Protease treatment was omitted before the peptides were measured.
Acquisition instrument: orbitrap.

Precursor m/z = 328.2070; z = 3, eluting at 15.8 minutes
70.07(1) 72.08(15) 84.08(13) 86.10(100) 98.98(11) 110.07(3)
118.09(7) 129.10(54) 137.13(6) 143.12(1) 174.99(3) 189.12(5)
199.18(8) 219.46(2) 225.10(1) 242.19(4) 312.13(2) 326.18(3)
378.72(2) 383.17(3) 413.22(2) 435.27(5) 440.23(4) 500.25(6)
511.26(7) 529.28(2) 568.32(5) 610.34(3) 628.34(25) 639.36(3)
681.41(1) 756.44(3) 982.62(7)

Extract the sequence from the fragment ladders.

At charge 3+, a precursor m/z of 328.2070 gives a neutral mass of 981.599 Da.

y ladder, starting at 19.018 for water plus a proton, read from the C-terminus:
y1 118.09: +99.07 = V
y2 189.12: +71.03 = A
y3 326.18: +137.06 = H
y4 413.22: +87.04 = S
y5 500.25: +87.03 = S
y6 628.34: +128.09 = K
y7 756.44: +128.10 = K
The last y ion falls 226.17 short of MH+, which corresponds to tentatively L/I + L/I

Sequence with mass gaps: [gap 226.17]KKSSHAV.

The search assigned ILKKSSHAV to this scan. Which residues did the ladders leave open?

The gap of 226.17 is IL, calculated 226.168.
The peptide's calculated mass is 981.597 Da.

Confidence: high
Annotation: 72.08 [imm(V)], 84.08 [imm(K-17)], 86.10 [imm(L/I)], 110.07 [imm(H)], 118.09 [y(1)], 189.12 [y(2)], 199.18 [a(2)], 225.10 [internal-SH], 242.19 [b(4)^2], 312.13 [internal-SSH], 326.18 [y(3)], 378.72 [y(7)^2], 383.17 [internal-SSHA], 413.22 [y(4)], 435.27 [y(8)^2], 440.23 [internal-KSSH], 500.25 [y(5)], 610.34 [y(6)-18], 628.34 [y(6)], 756.44 [y(7)]